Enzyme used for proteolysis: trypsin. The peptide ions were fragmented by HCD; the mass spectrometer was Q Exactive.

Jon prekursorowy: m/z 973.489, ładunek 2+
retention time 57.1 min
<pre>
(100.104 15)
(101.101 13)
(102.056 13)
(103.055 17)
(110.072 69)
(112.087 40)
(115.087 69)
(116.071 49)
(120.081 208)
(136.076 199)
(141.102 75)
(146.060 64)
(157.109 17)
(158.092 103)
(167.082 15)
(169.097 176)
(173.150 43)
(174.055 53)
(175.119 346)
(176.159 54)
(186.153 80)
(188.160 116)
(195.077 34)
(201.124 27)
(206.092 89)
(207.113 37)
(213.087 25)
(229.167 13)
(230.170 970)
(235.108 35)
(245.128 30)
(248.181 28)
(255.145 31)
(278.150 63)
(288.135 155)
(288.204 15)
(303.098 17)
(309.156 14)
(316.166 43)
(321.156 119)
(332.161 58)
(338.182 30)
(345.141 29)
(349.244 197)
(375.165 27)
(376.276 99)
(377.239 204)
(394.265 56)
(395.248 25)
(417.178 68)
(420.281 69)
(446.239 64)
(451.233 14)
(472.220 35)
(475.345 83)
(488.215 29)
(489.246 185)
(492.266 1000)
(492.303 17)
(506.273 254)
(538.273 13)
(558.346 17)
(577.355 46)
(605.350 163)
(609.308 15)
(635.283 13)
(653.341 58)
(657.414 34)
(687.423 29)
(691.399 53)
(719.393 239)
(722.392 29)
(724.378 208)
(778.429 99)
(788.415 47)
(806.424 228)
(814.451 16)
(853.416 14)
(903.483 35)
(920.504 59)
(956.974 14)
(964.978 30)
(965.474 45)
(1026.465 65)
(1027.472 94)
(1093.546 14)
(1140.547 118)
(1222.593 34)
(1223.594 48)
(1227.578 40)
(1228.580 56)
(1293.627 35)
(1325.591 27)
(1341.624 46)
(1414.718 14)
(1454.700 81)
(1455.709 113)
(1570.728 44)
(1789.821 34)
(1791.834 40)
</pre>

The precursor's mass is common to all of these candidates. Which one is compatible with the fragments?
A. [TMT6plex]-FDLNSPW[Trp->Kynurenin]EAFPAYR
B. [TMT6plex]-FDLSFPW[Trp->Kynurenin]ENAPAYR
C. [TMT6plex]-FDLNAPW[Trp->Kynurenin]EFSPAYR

Answer: A
b and y ions matched: 19 for A, 8 for B and 10 for C.

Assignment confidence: 90%
Ion assignments: 492.266 = b2+; 230.170 = tag ion; 175.119 = y1+; 506.273 = y4+; 719.393 = b4+; 806.424 = b5+; 724.378 = y6+; 120.081 = Imm-F; 377.239 = b1+; 136.076 = Imm-Y; 349.244 = a1+; 489.246 = y4-NH3+; 169.097 = int. PA; 605.350 = b3+; 288.135 = int. PW[Trp->Kynurenin]; 321.156 = y2-NH3+; 1140.547 = y9+; 1455.709 = y12+ 13C; 158.092 = y1-NH3+; 778.429 = a5+; 1454.700 = y12+; 141.102 = int. PA-CO; 417.178 = int. PW[Trp->Kynurenin]E; 1026.465 = y8-NH3+; 653.341 = y5+; 332.161 = int. PAY; 1228.580 = y10+ 13C; 691.399 = a4+; 1223.594 = b8+ 13C; 788.415 = b5-H2O+; 577.355 = a3+; 1341.624 = y11+; 965.474 = parent-NH3++ 13C; 316.166 = int. AFP; 1227.578 = y10+; 112.087 = Imm-R-NH3; 207.113 = int. AY-CO; 1293.627 = b9+; 903.483 = b6+; 235.108 = int. AY; 1222.593 = b8+; 245.128 = int. FP; 338.182 = y2+; 964.978 = parent-NH3++; 488.215 = int. PW[Trp->Kynurenin]EA; 375.165 = int. SPW[Trp->Kynurenin]; 157.109 = y1-H2O+; 1093.546 = b7+; 853.416 = y7+; 635.283 = int. PW[Trp->Kynurenin]EAF; 102.056 = Imm-E